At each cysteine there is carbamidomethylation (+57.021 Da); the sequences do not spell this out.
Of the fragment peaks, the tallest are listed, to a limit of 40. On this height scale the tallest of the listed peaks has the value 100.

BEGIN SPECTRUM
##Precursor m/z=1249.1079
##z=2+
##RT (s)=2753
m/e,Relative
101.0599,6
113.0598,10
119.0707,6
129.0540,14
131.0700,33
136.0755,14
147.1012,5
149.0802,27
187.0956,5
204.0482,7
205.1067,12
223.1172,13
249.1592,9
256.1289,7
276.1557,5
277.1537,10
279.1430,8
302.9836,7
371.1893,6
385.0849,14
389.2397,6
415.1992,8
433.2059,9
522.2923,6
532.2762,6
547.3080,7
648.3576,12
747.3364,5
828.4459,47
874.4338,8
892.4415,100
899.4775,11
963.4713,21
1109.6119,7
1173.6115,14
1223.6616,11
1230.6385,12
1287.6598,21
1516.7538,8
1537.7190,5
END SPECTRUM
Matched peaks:
276.1557  y2 +EK
389.2397  y3 +I
547.3080  y5 +GT
648.3576  y6 +T
892.4415  y8 +PM[Oxidation]
963.4713  y9 +A
1173.6115  y11 +PL
1230.6385  y12 +G
1287.6598  y13 +G
1516.7538  y15 +TQ
277.1537  b2 +YL
828.4459  y8-CH4SO
874.4338  y8-H2O
899.4775  y9-CH4SO
1109.6119  y11-CH4SO
1223.6616  y13-CH4SO
433.2059  b4-H2O
532.2762  b5-H2O
249.1592  a2
136.0755  Imm-Y
Sequences that fit:
* YLSSVSSQETQGGPLAPM[Oxidation]TGTIEK (90%)
Monoisotopic mass: 2496.2054 Da; Mass error: -1.7 ppm; Matched intensity: 62%; Cleavages seen: 11 of 23; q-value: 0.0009; Protein's organism: Homo sapiens; Precursor neutral mass: 2496.201 Da; Order taken from the database: Y1-L2, S3-E9, T10-Q11, P14-L15, P17-M18, G20-T21, E23-K24

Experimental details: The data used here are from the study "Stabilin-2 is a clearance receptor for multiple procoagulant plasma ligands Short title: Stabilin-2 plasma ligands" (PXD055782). Derived from Homo sapiens. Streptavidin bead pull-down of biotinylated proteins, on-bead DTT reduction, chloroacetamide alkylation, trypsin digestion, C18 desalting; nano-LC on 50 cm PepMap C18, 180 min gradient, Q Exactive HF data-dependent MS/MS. The sample: material: cultured cells incubated with human plasma; treatment: human plasma and biotin (TurboID proximity labeling); extract: streptavidin pull-down of biotinylated proteins. Protease for the digest: trypsin. Precursor fragmentation: HCD.